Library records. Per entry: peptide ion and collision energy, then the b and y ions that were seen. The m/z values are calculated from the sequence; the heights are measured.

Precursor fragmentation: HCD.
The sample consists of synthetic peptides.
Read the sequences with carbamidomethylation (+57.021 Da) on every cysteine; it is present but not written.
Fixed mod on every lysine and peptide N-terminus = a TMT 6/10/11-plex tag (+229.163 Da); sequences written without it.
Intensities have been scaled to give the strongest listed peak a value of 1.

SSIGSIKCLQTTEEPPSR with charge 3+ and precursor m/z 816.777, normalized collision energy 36
456.257,"1.000" [y4]
175.119,"0.286" [y1]
997.037,"0.238" [b14++]
766.947,"0.190" [b10++]
566.361,"0.143" [b7++]
646.376,"0.143" [b8++]
932.516,"0.143" [b13++]
317.202,"0.095" [b1]
404.234,"0.095" [b2]
517.318,"0.095" [b3]
585.299,"0.095" [y5]
661.372,"0.095" [b5]
702.918,"0.095" [b9++]
774.456,"0.095" [b6]
916.437,"0.095" [y8]
966.507,"0.095" [y15++]
1137.606,"0.095" [b17++]
359.204,"0.048" [y3]
574.340,"0.048" [b4]
815.389,"0.048" [y7]
867.995,"0.048" [b12++]
1044.496,"0.048" [y9]
1317.610,"0.048" [y11]

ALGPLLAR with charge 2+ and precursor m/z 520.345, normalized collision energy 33
175.119,"1.000" [y1]
681.450,"0.670" [b5]
301.207,"0.450" [b1]
471.313,"0.430" [b3]
794.534,"0.400" [b6]
414.291,"0.270" [b2]
865.571,"0.260" [b7]
626.398,"0.250" [y6]
739.482,"0.250" [y7]
569.377,"0.110" [y5]
246.156,"0.070" [y2]
472.324,"0.070" [y4]
285.192,"0.050" [y5++]
359.240,"0.040" [y3]
568.366,"0.030" [b4]

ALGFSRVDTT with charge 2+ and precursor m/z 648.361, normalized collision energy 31
538.309,"1.000" [b8++]
618.381,"0.210" [b4]
301.207,"0.190" [b1]
588.832,"0.130" [b9++]
431.261,"0.120" [b6++]
414.291,"0.110" [b2]
882.432,"0.080" [y8]
995.516,"0.080" [y9]
471.313,"0.050" [b3]
221.113,"0.040" [y2]
480.795,"0.030" [b7++]
705.413,"0.030" [b5]
120.066,"0.020" [y1]
825.410,"0.020" [y7]

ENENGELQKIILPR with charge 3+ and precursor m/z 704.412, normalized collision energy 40
750.907,"1.000" [b9++]
902.405,"0.820" [b6]
272.172,"0.640" [y2]
807.449,"0.540" [b10++]
175.119,"0.500" [y1]
359.213,"0.410" [b1]
602.298,"0.390" [b3]
969.059,"0.350" [b13++]
385.256,"0.340" [y3]
773.363,"0.330" [b5]
473.256,"0.300" [b2]
498.340,"0.290" [y4]
716.341,"0.290" [b4]
863.991,"0.290" [b11++]
1143.548,"0.290" [b8]
605.416,"0.270" [y8++]
611.424,"0.260" [y5]
1015.489,"0.250" [b7]
877.012,"0.220" [y13++]
1096.740,"0.180" [y7]
755.469,"0.160" [y11++]
698.448,"0.140" [y10++]
1209.824,"0.120" [y8]
548.874,"0.110" [y7++]
968.682,"0.090" [y6]
1395.889,"0.090" [y10]
484.845,"0.060" [y6++]
819.991,"0.060" [y12++]
1509.931,"0.060" [y11]
669.937,"0.030" [y9++]
1638.974,"0.030" [y12]

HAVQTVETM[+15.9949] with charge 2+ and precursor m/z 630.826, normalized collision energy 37
537.335,"1.000" [b3]
166.053,"0.920" [y1]
267.101,"0.770" [y2]
665.393,"0.720" [b4]
438.266,"0.650" [b2]
766.441,"0.650" [b5]
994.552,"0.410" [b7]
333.200,"0.400" [b4++]
367.229,"0.380" [b1]
865.509,"0.360" [b6]
383.724,"0.240" [b5++]
1095.600,"0.030" [b8]
396.144,"0.020" [y3]
497.780,"0.020" [b7++]

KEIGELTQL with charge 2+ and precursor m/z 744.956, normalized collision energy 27
679.408,"1.000" [b8++]
615.379,"0.500" [b7++]
564.855,"0.280" [b6++]
508.313,"0.190" [b5++]
260.160,"0.110" [y2]
1128.703,"0.090" [b6]
361.208,"0.080" [y3]
1229.751,"0.080" [b7]
716.471,"0.050" [b2]
1015.619,"0.050" [b5]
829.555,"0.040" [b3]
587.428,"0.030" [b1]
443.792,"0.020" [b4++]
474.292,"0.020" [y4]
773.440,"0.020" [y7]
660.356,"0.010" [y6]
886.576,"0.010" [b4]

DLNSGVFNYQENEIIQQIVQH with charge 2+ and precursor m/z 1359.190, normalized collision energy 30
156.077,"1.000" [y1]
383.204,"1.000" [y3]
815.446,"1.000" [b6]
284.135,"0.571" [y2]
496.288,"0.571" [y4]
752.405,"0.571" [y6]
865.489,"0.571" [y7]
962.514,"0.571" [b7]
1239.621,"0.571" [b9]
572.324,"0.429" [b3]
1076.557,"0.429" [b8]
1367.679,"0.429" [b10]
345.197,"0.286" [b1]
624.346,"0.286" [y5]
659.356,"0.286" [b4]
716.378,"0.286" [b5]
1496.722,"0.286" [b11]
1739.807,"0.286" [b13]
1852.891,"0.286" [b14]
1965.976,"0.286" [b15]
458.281,"0.143" [b2]
978.573,"0.143" [y8]
1221.659,"0.143" [y10]

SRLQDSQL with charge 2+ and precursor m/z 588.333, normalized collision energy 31
415.240,"1.000" [b5++]
522.785,"0.490" [b7++]
458.756,"0.140" [b6++]
829.473,"0.070" [b5]
916.505,"0.070" [b6]
357.727,"0.050" [b4++]
1044.564,"0.040" [b7]
132.102,"0.030" [y1]
260.160,"0.030" [y2]
586.387,"0.030" [b3]
714.446,"0.020" [b4]
859.463,"0.020" [y7]

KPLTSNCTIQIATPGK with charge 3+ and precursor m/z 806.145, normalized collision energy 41
530.350,"1.000" [y3]
587.428,"0.420" [b1]
630.363,"0.340" [b7++]
680.887,"0.300" [b8++]
376.276,"0.280" [y1]
550.347,"0.260" [b6++]
631.398,"0.230" [y4]
702.435,"0.230" [y5]
433.297,"0.190" [y2]
449.810,"0.090" [b4++]
737.429,"0.090" [b9++]
399.286,"0.080" [b3++]
493.326,"0.080" [b5++]
815.519,"0.080" [y6]
265.679,"0.070" [y3++]
801.458,"0.070" [b10++]
1099.688,"0.070" [b6]
659.374,"0.060" [y10++]
294.218,"0.050" [b1++]
797.565,"0.040" [b3]
898.613,"0.040" [b4]
943.577,"0.040" [y7]
985.645,"0.030" [b5]
1360.766,"0.030" [b8]
716.395,"0.020" [y11++]
1259.718,"0.020" [b7]
1473.850,"0.010" [b9]